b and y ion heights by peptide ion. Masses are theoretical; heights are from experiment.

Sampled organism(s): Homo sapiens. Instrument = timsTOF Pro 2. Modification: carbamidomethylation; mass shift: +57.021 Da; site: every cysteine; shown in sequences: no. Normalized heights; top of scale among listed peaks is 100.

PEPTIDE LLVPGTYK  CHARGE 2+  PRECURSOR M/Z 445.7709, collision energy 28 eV
227.175:25% b2+
310.176:32% y2+
411.224:21% y3+
468.245:33% y4+
565.298:100% y5+
664.366:65% y6+
777.451:17% y7+

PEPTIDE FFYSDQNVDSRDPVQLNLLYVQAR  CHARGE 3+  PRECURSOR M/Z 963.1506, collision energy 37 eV
295.144:71% b2+
374.215:71% y3+
458.207:41% b3+
473.283:43% y4+
545.239:16% b4+
545.324:16% y9++
636.346:35% y5+
660.266:38% b5+
707.414:17% y12++
749.430:90% y6+
788.325:36% b6+
835.876:63% b14++
842.978:98% y14++
862.515:21% y7+
886.494:19% y15++
899.905:100% b15++
944.008:22% y16++
956.447:40% b16++
976.557:51% y8+
993.542:17% y17++
1001.436:17% b8+
1013.469:40% b17++
1050.563:44% y18++
1070.011:87% b18++
1089.641:17% y9+
1172.106:17% y20++
1208.084:40% b20++
1215.622:19% y21++
1217.700:16% y10+
1297.154:60% y22++
1316.769:36% y11+
1474.623:16% b12+
1670.745:17% b14+

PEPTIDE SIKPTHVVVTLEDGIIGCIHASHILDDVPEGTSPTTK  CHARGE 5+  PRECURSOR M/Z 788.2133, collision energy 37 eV
332.692:50% b6++
349.208:27% y3+
382.227:93% b7++
431.761:60% b8++
446.261:52% y4+
459.232:74% y9++
481.295:29% b9++
527.319:30% b5+
531.819:100% b10++
533.293:83% y5+
588.361:24% b11++
634.341:11% y6+
652.882:30% b12++
664.378:47% b6+
680.336:12% y13++
691.362:70% y7+
710.396:49% b13++
738.906:71% b14++
763.446:11% b7+
820.405:49% y8+
862.515:67% b8+
880.501:13% b17++
917.457:70% y9+
952.971:12% y18++
960.517:12% b18++
961.583:11% b9+
1009.513:51% y19++
1016.526:47% y10+
1062.631:11% b10+
1085.588:25% b20++
1118.039:27% y21++
1131.553:30% y11+
1174.581:12% y22++
1175.715:38% b11+
1231.123:45% y23++
1233.152:12% b23++
1246.580:55% y12+
1304.757:25% b12+
1381.669:27% y26++
1419.784:38% b13+
1488.735:12% y28++

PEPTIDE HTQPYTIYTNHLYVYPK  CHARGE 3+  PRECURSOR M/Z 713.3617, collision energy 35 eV
239.114:35% b2+
244.166:23% y2+
367.172:10% b3+
407.229:100% y3+
506.297:22% y4+
517.277:54% y8++
553.269:46% b9++
567.801:21% y9++
610.291:31% b10++
669.361:10% y5+
678.820:90% b11++
728.336:74% b6+
735.362:22% b12++
756.398:21% y12++
782.445:10% y6+
816.894:65% b13++
837.930:49% y13++
841.420:23% b7+
886.456:11% y14++
919.504:56% y7+
947.960:24% b15++
1004.484:12% b8+
1033.547:10% y8+
1105.531:14% b9+
1134.594:33% y9+
1219.574:24% b10+
1297.658:25% y10+